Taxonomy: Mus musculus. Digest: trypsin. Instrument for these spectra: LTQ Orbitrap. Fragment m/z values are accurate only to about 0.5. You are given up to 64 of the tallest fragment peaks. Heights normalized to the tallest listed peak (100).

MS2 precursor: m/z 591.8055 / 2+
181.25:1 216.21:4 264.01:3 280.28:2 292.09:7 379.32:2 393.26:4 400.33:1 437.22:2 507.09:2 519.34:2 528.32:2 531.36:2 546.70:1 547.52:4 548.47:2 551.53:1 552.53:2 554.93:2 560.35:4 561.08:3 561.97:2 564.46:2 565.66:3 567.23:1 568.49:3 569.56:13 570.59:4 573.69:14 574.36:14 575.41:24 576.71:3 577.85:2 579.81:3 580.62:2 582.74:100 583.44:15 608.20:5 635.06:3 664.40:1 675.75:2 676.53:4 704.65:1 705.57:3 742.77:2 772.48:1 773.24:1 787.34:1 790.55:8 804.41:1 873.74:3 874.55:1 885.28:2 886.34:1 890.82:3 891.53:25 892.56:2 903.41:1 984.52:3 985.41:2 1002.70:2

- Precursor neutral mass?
  1181.596 Da = 2 × (m/z − 1.00728).

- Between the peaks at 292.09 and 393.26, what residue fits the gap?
  The gap comes to 101.17. The residue that fits is threonine (T), residue mass 101.05.

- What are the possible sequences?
  C(cam)MTNTPVVVR(+6)
How sure: 99%

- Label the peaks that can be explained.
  [(264.01, "a2"), (292.09, "b2"), (379.32, "y3"), (393.26, "b3"), (507.09, "b4"), (575.41, "y5"), (582.74, "precursor-H2O^2"), (608.20, "b5"), (676.53, "y6"), (790.55, "y7"), (891.53, "y8"), (892.56, "y8 iso1"), (984.52, "b9-H2O")]

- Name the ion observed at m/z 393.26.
  The m/z 393.26 peak is b3, meaning the first 3 residues (CMT), charge 1+.